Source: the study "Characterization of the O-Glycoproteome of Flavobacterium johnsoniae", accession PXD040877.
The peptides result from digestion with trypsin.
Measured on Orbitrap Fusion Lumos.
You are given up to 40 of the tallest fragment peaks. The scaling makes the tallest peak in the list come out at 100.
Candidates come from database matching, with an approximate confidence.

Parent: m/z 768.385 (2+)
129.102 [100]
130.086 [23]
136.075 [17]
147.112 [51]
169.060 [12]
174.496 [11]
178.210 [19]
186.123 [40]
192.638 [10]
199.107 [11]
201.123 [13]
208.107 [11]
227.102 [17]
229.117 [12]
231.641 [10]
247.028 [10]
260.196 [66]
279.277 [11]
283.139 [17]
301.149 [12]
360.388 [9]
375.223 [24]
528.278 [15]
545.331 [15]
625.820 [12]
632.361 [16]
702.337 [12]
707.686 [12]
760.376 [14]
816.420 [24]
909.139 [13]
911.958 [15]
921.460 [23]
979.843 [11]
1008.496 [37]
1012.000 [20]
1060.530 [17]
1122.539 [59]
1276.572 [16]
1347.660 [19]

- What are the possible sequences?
  LDGKNSSW[Oxidation]SAVDLK [90%]

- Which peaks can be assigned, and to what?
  [(129.102, "y1-H2O"), (130.086, "y1-NH3"), (147.112, "y1"), (186.123, "internal GK"), (201.123, "a2"), (229.117, "b2"), (260.196, "y2"), (301.149, "internal DGK"), (375.223, "y3"), (528.278, "b5"), (545.331, "y5"), (625.820, "y11++"), (632.361, "y6"), (702.337, "b7"), (816.420, "y7-H2O"), (921.460, "y8"), (1008.496, "y9"), (1122.539, "y10"), (1276.572, "b12")]

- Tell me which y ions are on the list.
  y1, y2, y3, y5, y6, y8, y9, y10 and y11.

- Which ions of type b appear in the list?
  b2, b5, b7 and b12.

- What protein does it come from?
  4Fe-4S ferredoxin, iron-sulfur binding domain protein (Fjoh_1635, A5FJF2), residues 154 to 167.